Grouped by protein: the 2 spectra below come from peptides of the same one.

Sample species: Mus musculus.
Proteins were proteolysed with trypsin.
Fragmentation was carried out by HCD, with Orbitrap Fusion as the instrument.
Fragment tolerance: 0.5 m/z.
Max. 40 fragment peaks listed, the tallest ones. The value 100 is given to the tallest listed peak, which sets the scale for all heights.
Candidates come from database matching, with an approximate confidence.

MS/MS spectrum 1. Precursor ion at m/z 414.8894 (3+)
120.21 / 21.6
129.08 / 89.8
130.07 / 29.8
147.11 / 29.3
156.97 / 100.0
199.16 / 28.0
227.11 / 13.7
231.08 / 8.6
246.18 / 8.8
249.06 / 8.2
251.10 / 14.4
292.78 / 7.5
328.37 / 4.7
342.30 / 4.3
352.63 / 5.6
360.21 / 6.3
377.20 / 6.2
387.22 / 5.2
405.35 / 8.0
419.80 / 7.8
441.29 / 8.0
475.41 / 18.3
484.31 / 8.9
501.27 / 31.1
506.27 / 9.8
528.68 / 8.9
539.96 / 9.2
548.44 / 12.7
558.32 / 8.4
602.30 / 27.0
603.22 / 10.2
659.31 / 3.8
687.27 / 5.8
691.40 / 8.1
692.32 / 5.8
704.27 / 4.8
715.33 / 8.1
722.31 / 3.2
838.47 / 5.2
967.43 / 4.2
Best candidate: FKEFGKEMVK (99%)
Labelled peaks:
  147.11 y1+
  246.18 y2+
  506.27 y4+
  691.40 y6+
  838.47 y7+
  419.80 y7++
  967.43 y8+
  484.31 y8++
  548.44 y9++
  405.35 b3+
  129.08 y1-H2O+
  475.41 y8-H2O++
  387.22 b3-H2O+
  539.96 b9-H2O++ or y9-NH3++

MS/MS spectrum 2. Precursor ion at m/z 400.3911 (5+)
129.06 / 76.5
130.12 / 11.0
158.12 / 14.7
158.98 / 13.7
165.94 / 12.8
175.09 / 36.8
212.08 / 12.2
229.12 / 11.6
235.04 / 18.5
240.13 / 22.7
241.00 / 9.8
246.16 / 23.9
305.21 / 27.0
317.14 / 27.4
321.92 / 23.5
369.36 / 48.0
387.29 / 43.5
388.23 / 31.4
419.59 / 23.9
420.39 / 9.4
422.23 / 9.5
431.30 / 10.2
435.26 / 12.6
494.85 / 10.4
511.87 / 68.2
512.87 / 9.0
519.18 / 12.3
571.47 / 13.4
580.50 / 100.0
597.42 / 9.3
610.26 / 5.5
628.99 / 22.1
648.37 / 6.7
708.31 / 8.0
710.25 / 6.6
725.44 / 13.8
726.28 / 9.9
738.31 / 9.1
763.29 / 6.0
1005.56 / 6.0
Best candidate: QQELKDPHCRDEMAAAR (99%)
Labelled peaks:
  175.09 y1+
  246.16 y2+
  317.14 y3+
  388.23 y4+
  519.18 y5+
  648.37 y6+
  763.29 y7+
  511.87 y9++
  580.50 y10++
  387.29 y10+++
  628.99 y11++
  419.59 y11+++
  129.06 b2++
  158.12 y1-NH3+
  571.47 y10-H2O++
  240.13 b2-NH3+
  610.26 b5-NH3+
  229.12 a2+ or y2-NH3+

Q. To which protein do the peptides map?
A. Catenin alpha-2 (Ctnna2, Q61301).

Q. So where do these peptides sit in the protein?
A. FKEFGKEMVK (176-185), QQELKDPHCRDEMAAAR (194-210).

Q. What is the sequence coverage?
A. 27 of 953 amino acid residues (3%).